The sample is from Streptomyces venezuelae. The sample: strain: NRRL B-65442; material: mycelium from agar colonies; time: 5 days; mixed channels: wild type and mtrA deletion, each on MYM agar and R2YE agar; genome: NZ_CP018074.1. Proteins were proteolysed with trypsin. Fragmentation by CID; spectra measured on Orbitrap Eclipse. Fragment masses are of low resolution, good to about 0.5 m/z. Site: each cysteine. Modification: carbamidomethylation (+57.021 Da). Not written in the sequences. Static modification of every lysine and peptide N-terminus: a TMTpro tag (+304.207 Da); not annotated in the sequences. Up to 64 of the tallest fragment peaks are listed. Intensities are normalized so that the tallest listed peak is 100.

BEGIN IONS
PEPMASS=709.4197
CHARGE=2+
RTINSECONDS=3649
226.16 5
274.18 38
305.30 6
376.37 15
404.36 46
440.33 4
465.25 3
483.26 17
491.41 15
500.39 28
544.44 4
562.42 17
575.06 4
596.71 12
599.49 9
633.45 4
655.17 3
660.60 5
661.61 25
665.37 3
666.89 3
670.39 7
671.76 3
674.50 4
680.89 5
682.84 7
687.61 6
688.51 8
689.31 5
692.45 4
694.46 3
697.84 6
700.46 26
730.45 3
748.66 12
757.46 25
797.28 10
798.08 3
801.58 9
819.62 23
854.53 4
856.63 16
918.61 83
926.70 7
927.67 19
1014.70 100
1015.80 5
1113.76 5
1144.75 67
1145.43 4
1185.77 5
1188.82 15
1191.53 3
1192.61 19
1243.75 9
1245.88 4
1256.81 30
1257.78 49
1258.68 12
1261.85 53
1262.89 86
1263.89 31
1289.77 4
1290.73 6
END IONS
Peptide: VSAVSAVPEVR
Est. probability: 99%
Not ruled out: none close
Mods: only the fixed ones
Molecular formula: C56[13C]7H109N15[15N]2O19
Monoisotopic mass: 1416.8261 Da
Bonds covered: 9 of 10
Protein match: Cytidylate kinase (cmk, A0A5P2D7V5)
Protein positions: 103-113
Marked peaks:
274.18	y2
500.39	y4
599.49	y5
670.39	y6
757.46	y7
856.63	y8
927.67	y9
1014.70	y10
404.36	b1
491.41	b2
562.42	b3
661.61	b4
748.66	b5
819.62	b6
918.61	b7
1144.75	b9
1243.75	b10
483.26	y4-NH3
544.44	b3-H2O
730.45	b5-H2O
801.58	b6-H2O
376.37	a1
633.45	a4
700.46	precursor-H2O^2